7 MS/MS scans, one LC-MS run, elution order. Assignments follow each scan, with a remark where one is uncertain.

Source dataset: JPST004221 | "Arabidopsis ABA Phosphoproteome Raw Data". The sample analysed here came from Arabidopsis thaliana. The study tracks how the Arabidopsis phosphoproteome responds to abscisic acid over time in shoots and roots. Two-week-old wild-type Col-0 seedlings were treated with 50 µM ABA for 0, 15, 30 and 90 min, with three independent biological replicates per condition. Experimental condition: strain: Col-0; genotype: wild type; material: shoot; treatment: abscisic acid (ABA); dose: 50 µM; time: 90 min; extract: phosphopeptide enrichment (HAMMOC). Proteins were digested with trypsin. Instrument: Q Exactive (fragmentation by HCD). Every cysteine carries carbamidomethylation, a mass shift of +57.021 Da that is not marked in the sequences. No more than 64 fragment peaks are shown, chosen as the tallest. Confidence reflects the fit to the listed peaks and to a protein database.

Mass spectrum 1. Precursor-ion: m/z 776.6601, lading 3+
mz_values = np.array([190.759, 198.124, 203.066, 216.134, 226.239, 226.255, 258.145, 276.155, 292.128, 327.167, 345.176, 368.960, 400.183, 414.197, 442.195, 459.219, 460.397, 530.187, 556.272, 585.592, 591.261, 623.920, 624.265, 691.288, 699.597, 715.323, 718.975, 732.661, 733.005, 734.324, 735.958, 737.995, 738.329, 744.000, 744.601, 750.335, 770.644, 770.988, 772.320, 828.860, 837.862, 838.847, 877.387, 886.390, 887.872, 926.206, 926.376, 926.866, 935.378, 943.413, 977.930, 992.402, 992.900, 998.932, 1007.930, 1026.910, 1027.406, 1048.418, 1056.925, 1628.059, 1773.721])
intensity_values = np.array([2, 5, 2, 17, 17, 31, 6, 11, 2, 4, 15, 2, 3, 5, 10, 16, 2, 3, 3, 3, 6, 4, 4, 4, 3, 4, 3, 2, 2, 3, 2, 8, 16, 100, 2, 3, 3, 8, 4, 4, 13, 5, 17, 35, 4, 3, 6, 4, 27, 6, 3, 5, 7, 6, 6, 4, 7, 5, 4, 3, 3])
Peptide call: SKENPPSSSS(ph)VERGDANDDEK
Certainty: 0.30
Other candidates: SKENPPSSS(ph)SVERGDANDDEK, 0.25; SKENPPS(ph)SSSVERGDANDDEK, 0.20; SKENPPSS(ph)SSVERGDANDDEK, 0.15
Observed mass: 2326.958 Da
Labelled peaks for the first candidate: 198.124 b2-H2O | 216.134 b2 | 258.145 y2-H2O | 276.155 y2 | 327.167 b6 2+ | 345.176 b3 | 414.197 b8 2+ | 442.195 b4-NH3 | 459.219 b4 | 556.272 b5 | 691.288 y6 | 744.000 precursor-H3PO4 3+ | 770.988 precursor-NH3 3+ | 837.862 y16-H3PO4 2+ | 886.390 y17-H3PO4 2+ | 926.376 y17-H2O 2+ | 926.866 y17-NH3 2+ | 935.378 y17 2+ | 943.413 y18-H3PO4 2+ | 977.930 b19-H3PO4 2+ | 992.402 y18 2+ | 992.900 y18 2+ 13C | 1007.930 y19-H3PO4 2+ | 1026.910 b19 2+ | 1027.406 b19 2+ 13C | 1056.925 y19 2+

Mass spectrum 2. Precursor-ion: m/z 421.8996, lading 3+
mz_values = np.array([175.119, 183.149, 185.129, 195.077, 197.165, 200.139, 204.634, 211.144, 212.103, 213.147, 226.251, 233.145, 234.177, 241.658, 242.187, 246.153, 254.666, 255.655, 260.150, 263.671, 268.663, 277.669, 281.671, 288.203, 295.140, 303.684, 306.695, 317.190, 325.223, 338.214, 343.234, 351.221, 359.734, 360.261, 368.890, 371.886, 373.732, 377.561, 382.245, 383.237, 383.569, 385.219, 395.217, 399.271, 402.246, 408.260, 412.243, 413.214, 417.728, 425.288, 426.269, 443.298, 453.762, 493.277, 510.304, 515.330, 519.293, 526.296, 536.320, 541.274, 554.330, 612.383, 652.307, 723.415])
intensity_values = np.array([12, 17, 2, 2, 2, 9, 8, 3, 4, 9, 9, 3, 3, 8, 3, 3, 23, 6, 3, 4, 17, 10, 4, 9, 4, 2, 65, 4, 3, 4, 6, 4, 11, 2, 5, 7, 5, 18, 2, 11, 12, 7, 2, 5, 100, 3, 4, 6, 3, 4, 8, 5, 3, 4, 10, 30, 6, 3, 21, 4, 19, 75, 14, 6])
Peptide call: KITT(ph)QPINIR
Certainty: 0.95
Calculated mass: 1262.6748 Da; Observed mass: 1262.677 Da; Residues whose order the peaks leave open: K1-I2, T4-Q5
Labelled peaks: 175.119 y1 | 183.149 int. PI-CO | 211.144 int. PI | 242.187 b2 | 277.669 b5-H3PO4 2+ | 288.203 y2 | 306.695 y5 2+ | 325.223 b3-H2O | 343.234 b3 | 385.219 y3-NH3 | 402.246 y3 | 412.243 y7-H3PO4 2+ | 426.269 b4-H3PO4 | 515.330 y4 | 554.330 b5-H3PO4 | 612.383 y5 | 652.307 b5 | 723.415 y6-NH3

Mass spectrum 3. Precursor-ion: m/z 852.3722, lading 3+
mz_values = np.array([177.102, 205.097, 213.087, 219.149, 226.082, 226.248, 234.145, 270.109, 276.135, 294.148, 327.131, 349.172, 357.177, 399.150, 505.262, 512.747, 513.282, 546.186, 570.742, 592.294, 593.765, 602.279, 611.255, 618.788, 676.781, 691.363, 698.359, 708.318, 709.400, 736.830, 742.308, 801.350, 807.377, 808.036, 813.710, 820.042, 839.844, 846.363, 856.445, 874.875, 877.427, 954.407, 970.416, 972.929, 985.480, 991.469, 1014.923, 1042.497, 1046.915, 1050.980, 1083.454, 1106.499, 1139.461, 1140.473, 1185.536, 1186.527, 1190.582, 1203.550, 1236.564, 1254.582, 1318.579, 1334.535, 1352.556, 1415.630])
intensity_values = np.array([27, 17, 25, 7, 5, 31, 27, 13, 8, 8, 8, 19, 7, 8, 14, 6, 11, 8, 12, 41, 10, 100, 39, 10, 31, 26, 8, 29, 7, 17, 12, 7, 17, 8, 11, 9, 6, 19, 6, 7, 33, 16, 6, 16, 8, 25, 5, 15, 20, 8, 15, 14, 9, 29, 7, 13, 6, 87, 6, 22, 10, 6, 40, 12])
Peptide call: S(ph)SSLRPVM(ox)EGPDPDNGEVSGVDSK
Certainty: 0.60
Other candidates: SS(ph)SLRPVM(ox)EGPDPDNGEVSGVDSK, 0.25; SSS(ph)LRPVM(ox)EGPDPDNGEVSGVDSK, 0.10
Observed mass: 2554.095 Da
Labelled peaks for the first candidate: 213.087 int. PD | 234.145 y2 | 270.109 int. GPD | 327.131 int. PDN | 349.172 y3 | 357.177 b4-H3PO4 | 399.150 int. EGPD | 505.262 y5 | 513.282 b5-H3PO4 | 570.742 b10 2+ | 592.294 y6 | 593.765 y12-NH3 2+ | 602.279 y12 2+ | 611.255 b5 | 676.781 b12 2+ | 691.363 y7 | 709.400 b7-H3PO4 | 736.830 y15 2+ | 801.350 y16 2+ | 807.377 b7 | 839.844 b15 2+ | 846.363 precursor-H2O 3+ | 874.875 y17 2+ | 877.427 y9 | 954.407 b8 | 972.929 y19 2+ | 985.480 b9-H3PO4 | 991.469 y10 | 1042.497 b10-H3PO4 | 1050.980 y20 2+ | 1083.454 b9 | 1106.499 y11 | 1140.473 b10 | 1185.536 y12-H2O | 1186.527 y12-NH3 | 1203.550 y12 | 1254.582 b12-H3PO4 | 1318.579 y13 | 1334.535 b12-H2O | 1352.556 b12 | 1415.630 y14

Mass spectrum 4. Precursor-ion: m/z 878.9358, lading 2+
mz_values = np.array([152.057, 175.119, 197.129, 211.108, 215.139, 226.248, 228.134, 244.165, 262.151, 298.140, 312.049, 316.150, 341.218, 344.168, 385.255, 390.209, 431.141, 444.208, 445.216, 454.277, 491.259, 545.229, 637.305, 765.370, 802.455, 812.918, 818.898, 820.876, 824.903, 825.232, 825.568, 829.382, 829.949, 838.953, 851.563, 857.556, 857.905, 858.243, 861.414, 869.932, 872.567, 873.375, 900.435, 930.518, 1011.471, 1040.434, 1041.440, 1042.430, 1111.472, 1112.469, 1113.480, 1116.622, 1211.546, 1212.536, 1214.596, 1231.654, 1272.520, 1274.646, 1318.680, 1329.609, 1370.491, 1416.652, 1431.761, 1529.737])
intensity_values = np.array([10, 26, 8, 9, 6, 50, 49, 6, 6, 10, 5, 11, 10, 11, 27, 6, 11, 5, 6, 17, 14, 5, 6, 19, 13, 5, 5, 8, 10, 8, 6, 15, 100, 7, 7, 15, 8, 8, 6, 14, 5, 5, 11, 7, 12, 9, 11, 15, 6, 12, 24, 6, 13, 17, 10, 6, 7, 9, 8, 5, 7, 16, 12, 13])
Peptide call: VQLSDSVQGYKS(ph)PLR
Certainty: 0.99
Calculated mass: 1755.8557 Da; Observed mass: 1755.857 Da; Residues whose order the peaks leave open: V1-Q2, S6-Q8, G9-S12, P13-L14
Labelled peaks: 175.119 y1 | 211.108 b2-NH3 | 228.134 b2 | 298.140 int. LSD-H2O | 316.150 int. LSD | 341.218 b3 | 385.255 y3 | 444.208 int. QLSD | 454.277 y4-H3PO4 | 765.370 y13 2+ | 802.455 y7-H3PO4 | 829.949 precursor-H3PO4 2+ | 869.932 precursor-H2O 2+ | 900.435 y7 | 930.518 y8-H3PO4 | 1011.471 y8-NH3 | 1116.622 y10-H3PO4 | 1214.596 y10 | 1231.654 y11-H3PO4 | 1274.646 b12-H3PO4 | 1318.680 y12-H3PO4 | 1329.609 y11 | 1416.652 y12 | 1431.761 y13-H3PO4 | 1529.737 y13

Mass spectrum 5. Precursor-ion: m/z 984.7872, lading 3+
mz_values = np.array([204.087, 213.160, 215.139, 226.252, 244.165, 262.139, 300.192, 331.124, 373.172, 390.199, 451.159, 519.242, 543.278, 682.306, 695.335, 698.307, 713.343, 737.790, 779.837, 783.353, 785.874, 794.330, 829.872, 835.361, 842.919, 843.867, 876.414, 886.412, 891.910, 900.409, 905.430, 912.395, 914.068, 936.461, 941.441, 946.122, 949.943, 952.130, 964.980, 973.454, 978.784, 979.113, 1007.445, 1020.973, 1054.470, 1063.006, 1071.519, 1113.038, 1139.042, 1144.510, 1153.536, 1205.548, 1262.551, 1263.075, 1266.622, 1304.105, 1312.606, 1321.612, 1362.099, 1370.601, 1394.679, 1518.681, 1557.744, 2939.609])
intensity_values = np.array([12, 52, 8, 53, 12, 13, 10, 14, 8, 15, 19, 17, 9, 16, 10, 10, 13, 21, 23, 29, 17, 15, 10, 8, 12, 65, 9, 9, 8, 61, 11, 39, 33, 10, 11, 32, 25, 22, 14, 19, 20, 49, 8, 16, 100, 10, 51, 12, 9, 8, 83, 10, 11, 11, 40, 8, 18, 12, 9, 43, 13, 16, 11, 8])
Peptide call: IVSENST(ph)PVHHNYQIVAAETYEQDK
Certainty: 0.85
Other candidates: IVSENS(ph)TPVHHNYQIVAAETYEQDK, 0.05; LVSENS(ph)TPVHHNYQIVAAETYEQDK, 0.05
Calculated mass: 2951.3338 Da; Observed mass: 2951.340 Da; Residues whose order the peaks leave open: I1-V2, S6-T7, P8-V9, H11-N12, D24-K25
Labelled peaks for the first candidate: 213.160 b2 | 262.139 y2 | 300.192 b3 | 331.124 int. SEN | 373.172 y3-NH3 | 390.199 y3 | 519.242 y4 | 543.278 b5 | 682.306 y5 | 698.307 b12 2+ | 713.343 b7-H3PO4 | 779.837 b13 2+ | 783.353 y6 | 835.361 b14-NH3 2+ | 843.867 b14 2+ | 900.409 b15 2+ | 912.395 y7 | 914.068 y23 3+ | 949.943 b16 2+ | 952.130 precursor-H3PO4 3+ | 973.454 y16 2+ | 978.784 precursor-H2O 3+ | 979.113 precursor-NH3 3+ | 1007.445 b9 | 1020.973 b18 2+ | 1054.470 y9 | 1063.006 y18-NH3 2+ | 1071.519 y18 2+ | 1113.038 y19-H3PO4 2+ | 1144.510 b10 | 1153.536 y10 | 1205.548 y20 2+ | 1262.551 y21 2+ | 1266.622 y11 | 1321.612 y23-H3PO4 2+ | 1370.601 y23 2+ | 1394.679 y12 | 1557.744 y13

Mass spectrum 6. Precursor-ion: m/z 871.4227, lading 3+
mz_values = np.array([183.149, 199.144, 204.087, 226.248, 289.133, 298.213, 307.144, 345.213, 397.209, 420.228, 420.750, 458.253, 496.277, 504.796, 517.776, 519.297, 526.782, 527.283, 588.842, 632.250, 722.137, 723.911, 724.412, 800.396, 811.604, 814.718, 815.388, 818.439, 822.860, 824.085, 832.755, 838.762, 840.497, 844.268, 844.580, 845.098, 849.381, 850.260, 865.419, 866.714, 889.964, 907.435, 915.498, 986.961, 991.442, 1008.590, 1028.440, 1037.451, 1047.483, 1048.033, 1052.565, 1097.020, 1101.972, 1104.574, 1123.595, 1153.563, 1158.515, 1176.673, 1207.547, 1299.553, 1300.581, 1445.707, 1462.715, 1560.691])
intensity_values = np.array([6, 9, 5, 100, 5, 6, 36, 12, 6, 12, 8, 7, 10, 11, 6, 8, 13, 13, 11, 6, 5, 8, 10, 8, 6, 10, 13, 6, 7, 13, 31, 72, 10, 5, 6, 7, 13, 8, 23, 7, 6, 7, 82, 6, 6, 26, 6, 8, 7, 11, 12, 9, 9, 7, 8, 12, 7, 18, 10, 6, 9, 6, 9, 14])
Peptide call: LGGTTSHTDES(ph)PILAHPGELVICK
Certainty: 0.50
Other candidates: LGGTTS(ph)HTDESPILAHPGELVICK, 0.15; LGGTT(ph)SHTDESPILAHPGELVICK, 0.10; LGGT(ph)TSHTDESPILAHPGELVICK, 0.10; other, 0.15
Observed mass: 2611.246 Da
Labelled peaks for the first candidate: 289.133 y2-H2O | 298.213 int. ILA | 307.144 y2 | 397.209 int. PGEL | 420.228 y3 | 458.253 y8 2+ | 496.277 int. PGELV | 517.776 y9-H2O 2+ | 519.297 y4 | 526.782 y9 2+ | 527.283 y9 2+ 13C | 632.250 b12 2+ | 723.911 y13 2+ | 724.412 y13 2+ 13C | 800.396 b16-H3PO4 2+ | 814.718 y22 3+ | 818.439 y7 | 838.762 precursor-H3PO4 3+ | 849.381 b16 2+ | 865.419 precursor-H2O 3+ | 915.498 y8 | 1047.483 b20 2+ | 1048.033 b21-H3PO4 2+ | 1052.565 y9 | 1097.020 b21 2+ | 1104.574 b22-H3PO4 2+ | 1123.595 y10 | 1153.563 b22 2+ | 1462.715 b15-H3PO4 | 1560.691 b15

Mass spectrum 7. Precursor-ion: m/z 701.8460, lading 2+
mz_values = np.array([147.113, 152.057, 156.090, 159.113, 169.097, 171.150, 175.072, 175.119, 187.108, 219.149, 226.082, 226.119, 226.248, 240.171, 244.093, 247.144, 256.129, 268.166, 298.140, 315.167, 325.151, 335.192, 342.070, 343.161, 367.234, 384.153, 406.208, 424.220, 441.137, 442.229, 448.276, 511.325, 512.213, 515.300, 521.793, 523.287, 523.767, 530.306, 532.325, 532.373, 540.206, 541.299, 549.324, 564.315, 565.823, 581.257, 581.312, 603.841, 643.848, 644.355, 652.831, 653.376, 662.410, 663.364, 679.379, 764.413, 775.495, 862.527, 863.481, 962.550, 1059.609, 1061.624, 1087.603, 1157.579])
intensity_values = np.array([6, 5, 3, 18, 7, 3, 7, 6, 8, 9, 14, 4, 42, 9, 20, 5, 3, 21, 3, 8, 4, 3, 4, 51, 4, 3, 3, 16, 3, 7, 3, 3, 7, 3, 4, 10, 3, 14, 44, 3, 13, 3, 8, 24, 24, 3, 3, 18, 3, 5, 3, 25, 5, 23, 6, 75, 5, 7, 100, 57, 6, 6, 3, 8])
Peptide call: SSS(ph)VVVTMPLFR
Certainty: 0.98
Calculated mass: 1401.6727 Da; Observed mass: 1401.677 Da; Residues whose order the peaks leave open: P9-F11
Labelled peaks: 175.072 b2 | 175.119 y1 | 244.093 b3-H3PO4 | 342.070 b3 | 343.161 b4-H3PO4 | 441.137 b4 | 442.229 b5-H3PO4 | 512.213 a5 | 515.300 y4-NH3 | 532.325 y4 | 540.206 b5 | 541.299 b6-H3PO4 | 565.823 y10-H3PO4 2+ | 663.364 y5 | 764.413 y6 | 863.481 y7 | 962.550 y8 | 1061.624 y9